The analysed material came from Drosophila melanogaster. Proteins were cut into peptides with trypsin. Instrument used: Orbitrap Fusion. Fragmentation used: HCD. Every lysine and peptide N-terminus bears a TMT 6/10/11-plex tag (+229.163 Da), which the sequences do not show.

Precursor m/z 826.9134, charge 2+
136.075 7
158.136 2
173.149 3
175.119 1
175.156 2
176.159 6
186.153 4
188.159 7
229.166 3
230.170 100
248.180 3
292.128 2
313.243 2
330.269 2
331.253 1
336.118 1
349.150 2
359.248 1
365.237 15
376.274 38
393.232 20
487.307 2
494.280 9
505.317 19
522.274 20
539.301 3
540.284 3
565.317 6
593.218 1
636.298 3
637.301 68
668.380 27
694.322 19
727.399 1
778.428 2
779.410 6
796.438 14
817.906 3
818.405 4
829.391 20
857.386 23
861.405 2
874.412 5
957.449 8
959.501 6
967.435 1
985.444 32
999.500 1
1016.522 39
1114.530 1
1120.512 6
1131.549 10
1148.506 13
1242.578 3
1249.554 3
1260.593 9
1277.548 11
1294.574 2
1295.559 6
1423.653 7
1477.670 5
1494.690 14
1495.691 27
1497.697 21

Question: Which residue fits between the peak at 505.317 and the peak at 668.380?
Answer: The spacing comes out at 163.063. That corresponds to tyrosine (Y), residue mass 163.063.

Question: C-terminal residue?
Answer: Residue: lysine (K).

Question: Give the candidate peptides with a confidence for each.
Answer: {"YEDGYQYEK": "firm, 99%"}

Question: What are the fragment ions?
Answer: y1 at 376.274, y2 at 505.317, y3 at 668.380, y4 at 796.438, y5 at 959.501, y6 at 1016.522, y7 at 1131.549, y8 at 1260.593, b1 at 393.232, b2 at 522.274, b3 at 637.301, b4 at 694.322, b5 at 857.386, b6 at 985.444, b7 at 1148.506, b8 at 1277.548, y1-NH3 at 359.248, y2-H2O at 487.307, y4-H2O at 778.428, y4-NH3 at 779.410, y6-NH3 at 999.500, y7-NH3 at 1114.530, y8-H2O at 1242.578, b6-H2O at 967.435, a1 at 365.237, a2 at 494.280, a5 at 829.391, a6 at 957.449, a7 at 1120.512, a8 at 1249.554, precursor-H2O²⁺ at 817.906, precursor-NH3²⁺ at 818.405, int. YQ at 292.128, int. DGY at 336.118, int. GYQ at 349.150, Imm-Y at 136.075, tag ion at 230.170

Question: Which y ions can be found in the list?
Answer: y1, y2, y3, y4, y5, y6, y7 and y8.

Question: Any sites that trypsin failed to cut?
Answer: None were missed.

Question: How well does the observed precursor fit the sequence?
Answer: The calculated m/z comes out at 826.9141, for an error of -0.8 ppm.

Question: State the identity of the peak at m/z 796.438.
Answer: The signal at m/z 796.438 is annotated y4: the last 4 residues (QYEK), charge 1+.